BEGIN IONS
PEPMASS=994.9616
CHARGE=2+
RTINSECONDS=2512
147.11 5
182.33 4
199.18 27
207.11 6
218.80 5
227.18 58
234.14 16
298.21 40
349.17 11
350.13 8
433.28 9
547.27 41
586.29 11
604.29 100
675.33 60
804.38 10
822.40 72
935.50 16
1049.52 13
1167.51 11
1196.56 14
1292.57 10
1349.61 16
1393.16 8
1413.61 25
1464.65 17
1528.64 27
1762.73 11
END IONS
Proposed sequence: LLAYDGC[+57.0215]M[+15.9949]NLFAGPTDSK
Certainty: 0.99
PTMs: carbamidomethylation on C7 and oxidation on M8; Chemical formula: C86H133N21O29S2; Precursor error: +3.4 ppm; Share of listed intensity explained: 88%; Bond coverage: 13 of 17; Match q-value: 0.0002; Source protein: GroES-like protein (ANACAC_00867, B0MBE0); Position in protein: 287-304; Measured neutral mass: 1987.909 Da
Assignments:
147.11: y1
234.14: y2
349.17: y3
547.27: y5
604.29: y6
675.33: y7
822.40: y8
1049.52: y10
1196.56: y11
1413.61: y13
1528.64: y14
1762.73: y16
227.18: b2
298.21: b3
1167.51: b10
586.29: y6-H2O
804.38: y8-H2O
1349.61: y13-CH4SO
199.18: a2
350.13: internal AYD

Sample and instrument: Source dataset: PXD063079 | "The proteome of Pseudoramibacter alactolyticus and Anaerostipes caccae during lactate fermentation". The study covers Anaerostipes caccae and Pseudoramibacter alactolyticus. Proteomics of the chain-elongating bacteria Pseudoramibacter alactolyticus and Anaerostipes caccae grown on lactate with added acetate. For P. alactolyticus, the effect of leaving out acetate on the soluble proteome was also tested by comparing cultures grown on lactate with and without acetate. Proteins were subjected to digestion with trypsin. MS/MS on Q Exactive, fragmentation by HCD.